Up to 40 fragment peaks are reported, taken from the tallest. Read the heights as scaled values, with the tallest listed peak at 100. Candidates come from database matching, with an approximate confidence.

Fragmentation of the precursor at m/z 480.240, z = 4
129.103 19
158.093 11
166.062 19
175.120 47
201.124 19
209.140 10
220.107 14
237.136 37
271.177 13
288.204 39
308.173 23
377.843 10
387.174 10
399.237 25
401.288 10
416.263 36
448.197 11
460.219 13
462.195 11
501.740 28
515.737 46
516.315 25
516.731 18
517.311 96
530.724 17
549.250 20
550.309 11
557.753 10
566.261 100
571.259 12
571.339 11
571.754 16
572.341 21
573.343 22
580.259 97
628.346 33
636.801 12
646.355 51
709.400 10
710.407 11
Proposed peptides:
#1 VHALEQVSQELETQLR + a calcium ion in place of two protons (+37.947 Da) (site open) - 90%
Peak annotations: 158.093: y1-NH3, 175.120: y1, 209.140: a2, 237.136: b2, 271.177: y2-NH3, 288.204: y2, 308.173: b3, 399.237: y3-NH3, 416.263: y3, 517.311: y4, 571.259: y9 2+, 580.259: b10 2+, 628.346: y5-H2O, 636.801: b11 2+, 646.355: y5

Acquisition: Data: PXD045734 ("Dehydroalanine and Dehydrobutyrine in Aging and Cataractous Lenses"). Source organism: Homo sapiens. Experimental condition: material: lens fiber cells; extract: urea-insoluble fraction; lens region: inner nucleus. Proteolysis: trypsin. MS2 spectra: HCD, acquired on Q Exactive.